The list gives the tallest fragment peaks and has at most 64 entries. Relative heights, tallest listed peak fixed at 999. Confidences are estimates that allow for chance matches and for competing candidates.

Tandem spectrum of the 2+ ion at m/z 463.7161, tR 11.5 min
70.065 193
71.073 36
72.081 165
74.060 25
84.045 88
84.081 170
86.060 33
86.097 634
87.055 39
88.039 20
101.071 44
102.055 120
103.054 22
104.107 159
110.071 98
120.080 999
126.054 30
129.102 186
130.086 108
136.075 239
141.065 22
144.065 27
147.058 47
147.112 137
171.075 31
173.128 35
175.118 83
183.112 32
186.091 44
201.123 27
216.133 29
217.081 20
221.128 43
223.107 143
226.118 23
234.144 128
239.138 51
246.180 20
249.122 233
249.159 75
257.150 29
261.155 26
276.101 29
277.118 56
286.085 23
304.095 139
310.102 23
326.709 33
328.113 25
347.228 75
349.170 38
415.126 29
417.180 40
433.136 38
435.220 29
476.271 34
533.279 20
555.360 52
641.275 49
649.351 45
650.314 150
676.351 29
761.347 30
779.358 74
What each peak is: 84.045 immonium E-H2O; 84.081 immonium K-NH3; 86.097 immonium L/I; 102.055 immonium E; 120.080 immonium F; 129.102 y1-H2O; 130.086 y1-NH3; 147.112 y1; 173.128 internal IS-CO; 183.112 internal IS-H2O; 201.123 internal IS; 216.133 y2-H2O; 234.144 y2; 249.122 a2; 276.101 internal EC(+71.04)-CO; 277.118 b2; 286.085 internal EC(+71.04)-H2O; 304.095 internal EC(+71.04); 347.228 y3; 415.126 internal EC(+71.04)E-H2O; 417.180 internal C(+71.04)EI; 433.136 internal EC(+71.04)E; 476.271 y4; 650.314 y5; 761.347 y6-H2O; 779.358 y6
ID: FEC(+71.04)EISK - fairly confident
Modified residues: propionamide on C3
Chemical formula: C40H63N9O14S
Calculated mass: 925.4215 Da
Precursor error: -4.2 ppm
Matched intensity: 63%
Bond coverage: 6 of 6
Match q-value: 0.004
Source protein: Titin (Ttn, A2ASS6)
Species: Mus musculus
Observed mass: 925.418 Da
Order taken from the database: none

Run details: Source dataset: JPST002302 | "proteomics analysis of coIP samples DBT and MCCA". The origin of the sample is Mus musculus. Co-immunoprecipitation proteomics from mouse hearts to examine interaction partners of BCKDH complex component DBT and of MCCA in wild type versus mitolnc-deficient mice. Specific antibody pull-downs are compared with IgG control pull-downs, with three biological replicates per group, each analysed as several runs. Sample conditions: genotype: wild type; treatment: anti-MCCA antibody pull-down. Proteolysis was carried out with trypsin. MS/MS on Q Exactive, fragmentation by HCD.